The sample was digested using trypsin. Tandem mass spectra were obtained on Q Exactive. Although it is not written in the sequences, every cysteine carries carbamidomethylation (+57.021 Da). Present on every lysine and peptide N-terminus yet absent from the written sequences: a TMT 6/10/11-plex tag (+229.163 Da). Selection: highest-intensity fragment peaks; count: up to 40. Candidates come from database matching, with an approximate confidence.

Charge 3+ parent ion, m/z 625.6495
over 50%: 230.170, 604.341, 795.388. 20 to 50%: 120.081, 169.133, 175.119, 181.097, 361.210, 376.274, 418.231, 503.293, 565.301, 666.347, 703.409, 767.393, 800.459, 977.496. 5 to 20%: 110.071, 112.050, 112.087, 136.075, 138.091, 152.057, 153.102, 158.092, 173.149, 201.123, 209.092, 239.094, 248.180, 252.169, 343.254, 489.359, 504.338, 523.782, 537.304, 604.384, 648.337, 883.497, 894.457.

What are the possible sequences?
1. MGFTEVT[+79.9663]PVTGASLR (0.99)

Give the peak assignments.
immonium R-17: 112.087
immonium F: 120.081
y1-17: 158.092
y1: 175.119
int. VT: 201.123
whole tag: 230.170
b1: 361.210
b2: 418.231
y5: 503.293
a3: 537.304
b3: 565.301
y6: 604.341
b4-18: 648.337
b4: 666.347
y7: 703.409
a5: 767.393
b5: 795.388
y8: 800.459
y9-98: 883.497
b6: 894.457
b7-98: 977.496